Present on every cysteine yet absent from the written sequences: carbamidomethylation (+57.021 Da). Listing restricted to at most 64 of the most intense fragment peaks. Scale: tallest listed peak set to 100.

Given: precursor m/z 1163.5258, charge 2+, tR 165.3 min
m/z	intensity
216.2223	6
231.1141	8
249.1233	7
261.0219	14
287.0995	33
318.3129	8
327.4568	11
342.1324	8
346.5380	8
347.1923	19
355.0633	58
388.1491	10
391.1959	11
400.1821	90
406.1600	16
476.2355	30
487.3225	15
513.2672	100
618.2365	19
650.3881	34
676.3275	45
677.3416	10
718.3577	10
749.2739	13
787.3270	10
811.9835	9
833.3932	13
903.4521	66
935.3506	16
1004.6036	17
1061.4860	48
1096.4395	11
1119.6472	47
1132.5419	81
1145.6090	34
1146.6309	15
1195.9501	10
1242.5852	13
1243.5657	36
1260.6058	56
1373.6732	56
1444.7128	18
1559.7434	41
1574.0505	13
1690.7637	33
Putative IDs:
- EFEETMDALQADIDQ[Deamidated]LEAEK	99%
Mods: deamidation on Q15; Elemental formula: C98H152N22O41S; Explained intensity: 44%; Protein match: Dynactin subunit 1 (DCTN1, Q14203); Protein positions: 1011-1030; Species: Homo sapiens; Order not fixed by the main ion series: E1-E3, E4-T5, D12-I13, Q15-L16, A18-K20
Labelled peaks:
mz,ion
347.1923,y3
476.2355,y4
718.3577,y6
833.3932,y7
1061.4860,y9
1132.5419,y10
1260.6058,y11
1373.6732,y12
1444.7128,y13
1559.7434,y14
1690.7637,y15
406.1600,b3
1242.5852,y11-H2O
1243.5657,y11-NH3
388.1491,b3-H2O
618.2365,b5-H2O
749.2739,b6-H2O
935.3506,b8-H2O
249.1233,a2

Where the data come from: Sample: Homo sapiens. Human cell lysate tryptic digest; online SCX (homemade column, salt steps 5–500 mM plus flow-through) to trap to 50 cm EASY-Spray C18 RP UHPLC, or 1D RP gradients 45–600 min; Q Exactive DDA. Sample details: run type: fraction series; material: cell lysate tryptic digest; method: 2D SCX-RP UHPLC-MS/MS, long gradients; fraction: SCX 5 mM salt step. The digest was prepared with trypsin. The technique used to fragment the peptides was HCD.